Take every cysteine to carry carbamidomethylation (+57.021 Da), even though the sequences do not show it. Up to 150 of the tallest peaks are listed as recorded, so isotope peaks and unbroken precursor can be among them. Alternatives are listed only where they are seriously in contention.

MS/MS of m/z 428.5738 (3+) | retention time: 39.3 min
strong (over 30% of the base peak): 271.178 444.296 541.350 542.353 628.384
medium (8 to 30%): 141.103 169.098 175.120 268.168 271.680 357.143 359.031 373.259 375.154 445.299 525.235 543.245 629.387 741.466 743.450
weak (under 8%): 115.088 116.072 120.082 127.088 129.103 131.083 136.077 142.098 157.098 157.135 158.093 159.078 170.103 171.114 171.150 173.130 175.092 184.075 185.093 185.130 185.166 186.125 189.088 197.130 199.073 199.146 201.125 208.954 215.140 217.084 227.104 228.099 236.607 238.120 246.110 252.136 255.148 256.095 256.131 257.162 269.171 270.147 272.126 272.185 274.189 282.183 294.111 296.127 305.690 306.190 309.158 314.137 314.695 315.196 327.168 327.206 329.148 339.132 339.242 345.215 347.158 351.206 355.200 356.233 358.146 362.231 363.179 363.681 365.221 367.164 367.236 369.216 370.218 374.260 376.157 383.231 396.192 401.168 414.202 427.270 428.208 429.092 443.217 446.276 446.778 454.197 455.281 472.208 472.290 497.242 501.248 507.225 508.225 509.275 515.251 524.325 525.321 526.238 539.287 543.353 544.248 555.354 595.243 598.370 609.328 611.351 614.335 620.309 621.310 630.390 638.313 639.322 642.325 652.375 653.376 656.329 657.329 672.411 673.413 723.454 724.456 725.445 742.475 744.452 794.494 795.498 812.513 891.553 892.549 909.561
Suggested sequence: TGSEPALSPAVVR
Estimated confidence: 99%
Modifications: none; Molecular formula: C55H94N16O19; Calculated monoisotopic mass: 1282.6881 Da; Precursor mass error: +8.9 ppm; Matched intensity: 82%; Bonds covered: 11 of 12; Protein match: Breast cancer anti-estrogen resistance protein 3 (BCAR3, O75815); Order not fixed by the main ion series: T1-G2
Labelled peaks:
  175.120 y1 +R
  274.189 y2 +V
  373.259 y3 +V
  444.296 y4 +A
  541.350 y5 +P
  271.178 y5 2+
  628.384 y6 +S
  314.695 y6 2+
  741.466 y7 +L
  909.561 y9 +PA
  455.281 y9 2+
  159.078 b2 +TG
  246.110 b3 +S
  375.154 b4 +E
  472.208 b5 +P
  543.245 b6 +A
  656.329 b7 +L
  158.093 y1-NH3
  257.162 y2-NH3
  356.233 y3-NH3
  524.325 y5-NH3
  611.351 y6-NH3
  305.690 y6-H2O 2+
  723.454 y7-H2O
  362.231 y7-H2O 2+
  794.494 y8-H2O
  891.553 y9-H2O
  446.276 y9-H2O 2+
  228.099 b3-H2O
  357.143 b4-H2O
  454.197 b5-H2O
  525.235 b6-H2O
  638.313 b7-H2O
  131.083 a2
  347.158 a4
  515.251 a6
  141.103 internal PA-CO
  157.098 internal SP-CO
  157.135 internal AL-CO
  169.098 internal PA
  171.114 internal AV
  171.150 internal VV-CO
  173.130 internal LS-CO
  185.093 internal SP
  185.130 internal AL
  189.088 internal SE-CO
  199.073 internal SE-H2O
  199.146 internal VV
  201.125 internal LS
  217.084 internal SE
  227.104 internal EP
  238.120 internal SPA-H2O
  256.131 internal SPA
  268.168 internal PAV
  282.183 internal PAL
  296.127 internal SEP-H2O
  314.137 internal SEP
  355.200 internal SPAV
  367.236 internal PAVV
  369.216 internal PALS
  170.103 internal PA isotope
  269.171 internal PAV isotope
  271.680 y5 2+ isotope
  306.190 y6-H2O 2+ isotope
  315.196 y6 2+ isotope
  358.146 b4-H2O isotope
  370.218 internal PALS isotope
  374.260 y3 isotope
  376.157 b4 isotope
  445.299 y4 isotope
  446.778 y9-H2O 2+ isotope
  526.238 b6-H2O isotope
  542.353 y5 isotope
  543.353 y5 2nd isotope
  544.248 b6 isotope
  629.387 y6 isotope
  630.390 y6 2nd isotope
  639.322 b7-H2O isotope
  657.329 b7 isotope
  724.456 y7-H2O isotope
  742.475 y7 isotope
  795.498 y8-H2O isotope
  892.549 y9-H2O isotope

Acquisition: Source organism: Homo sapiens. Proteins were digested with trypsin. Acquired with HCD fragmentation.